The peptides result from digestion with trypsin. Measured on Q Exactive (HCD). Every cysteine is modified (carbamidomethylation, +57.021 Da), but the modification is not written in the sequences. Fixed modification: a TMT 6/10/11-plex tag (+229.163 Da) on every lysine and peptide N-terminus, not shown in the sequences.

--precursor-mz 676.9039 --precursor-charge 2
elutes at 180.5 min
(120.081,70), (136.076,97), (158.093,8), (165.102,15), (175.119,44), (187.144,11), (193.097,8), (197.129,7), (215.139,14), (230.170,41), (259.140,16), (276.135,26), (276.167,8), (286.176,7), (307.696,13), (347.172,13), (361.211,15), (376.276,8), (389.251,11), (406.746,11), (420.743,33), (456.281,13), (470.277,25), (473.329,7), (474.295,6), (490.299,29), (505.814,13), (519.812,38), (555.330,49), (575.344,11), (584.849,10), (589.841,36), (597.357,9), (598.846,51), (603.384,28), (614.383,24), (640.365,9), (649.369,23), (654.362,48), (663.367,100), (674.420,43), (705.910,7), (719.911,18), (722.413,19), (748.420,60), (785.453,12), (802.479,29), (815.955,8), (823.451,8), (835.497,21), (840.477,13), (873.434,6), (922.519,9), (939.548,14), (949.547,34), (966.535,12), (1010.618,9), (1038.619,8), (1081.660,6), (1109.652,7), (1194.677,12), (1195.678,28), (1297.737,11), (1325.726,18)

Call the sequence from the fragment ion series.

Precursor neutral mass is 1351.793 Da (m/z 676.9039, charge state 2+).

With a proton (1.007) as the starting point, the b ladder from the N-terminus reads:
b1 361.211: +360.204 = M with the terminal +229.16
b2 474.295: +113.084 = L/I
b3 575.344: +101.049 = T
b4 722.413: +147.069 = F
b5 835.497: +113.084 = L/I
b6 966.535: +131.038 = M
Gap from the last b ion to MH+ - H2O: 368.25 = an open gap

From these steps alone: MLTFLM(368.25 Da). L is written for L/I.

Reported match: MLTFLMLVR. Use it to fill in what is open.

LVR weighs 368.254, for the gap of 368.25.
Whole peptide: calculated 1351.792 Da, measured 1351.793.

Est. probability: 0.99
Fragment assignments:
y1 +R 175.119
b1 +M 361.211
b2 +L 474.295
b3 +T 575.344
b4 +F 722.413
b5 +L 835.497
b6 +M 966.535
y1-NH3 158.093
b2-H2O 456.281
imm F 120.081
tag ion 230.170